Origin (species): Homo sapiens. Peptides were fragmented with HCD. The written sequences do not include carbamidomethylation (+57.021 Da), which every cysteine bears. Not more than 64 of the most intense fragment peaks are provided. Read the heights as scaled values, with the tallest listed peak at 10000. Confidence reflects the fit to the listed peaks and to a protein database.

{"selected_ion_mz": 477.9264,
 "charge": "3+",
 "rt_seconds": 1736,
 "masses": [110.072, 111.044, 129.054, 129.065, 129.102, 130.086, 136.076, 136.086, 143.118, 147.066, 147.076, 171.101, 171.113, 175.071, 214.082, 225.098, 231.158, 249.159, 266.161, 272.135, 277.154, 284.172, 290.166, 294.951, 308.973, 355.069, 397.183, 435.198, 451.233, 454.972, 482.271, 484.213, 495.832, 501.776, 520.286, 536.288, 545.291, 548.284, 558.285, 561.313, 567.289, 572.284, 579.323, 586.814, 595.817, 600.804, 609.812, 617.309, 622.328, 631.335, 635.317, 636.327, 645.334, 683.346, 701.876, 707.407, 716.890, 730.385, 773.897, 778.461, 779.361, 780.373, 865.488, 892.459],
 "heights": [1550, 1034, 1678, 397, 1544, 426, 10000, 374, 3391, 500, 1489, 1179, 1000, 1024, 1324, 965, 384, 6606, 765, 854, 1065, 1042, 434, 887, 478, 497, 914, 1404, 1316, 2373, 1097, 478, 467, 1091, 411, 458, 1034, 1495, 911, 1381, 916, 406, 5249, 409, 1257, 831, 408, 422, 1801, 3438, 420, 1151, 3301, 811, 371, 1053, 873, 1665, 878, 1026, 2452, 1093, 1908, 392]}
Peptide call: GIATSHSAKPPTHK
Match probability: 99%
Error: -3.9 ppm
Share of listed intensity explained: 36%
Protein's organism: Homo sapiens
Order not fixed by the main ion series: G1-I2, A8-K9, P11-T12, H13-K14
Peak assignments:
mz,ion
110.072,imm H
129.102,y(1)-H2O
130.086,y(1)-NH3
143.118,a(2)
171.113,b(2)
266.161,y(2)-H2O
284.172,y(2)
290.166,y(5)^2
397.183,int ATSH
482.271,y(4)
501.776,y(9)^2
536.288,y(10)-H2O^2
545.291,y(10)^2
561.313,y(5)-H2O
567.289,b(6)
579.323,y(5)
586.814,y(11)-H2O^2
595.817,y(11)^2
622.328,y(12)-H2O^2
631.335,y(12)^2
778.461,y(7)
865.488,y(8)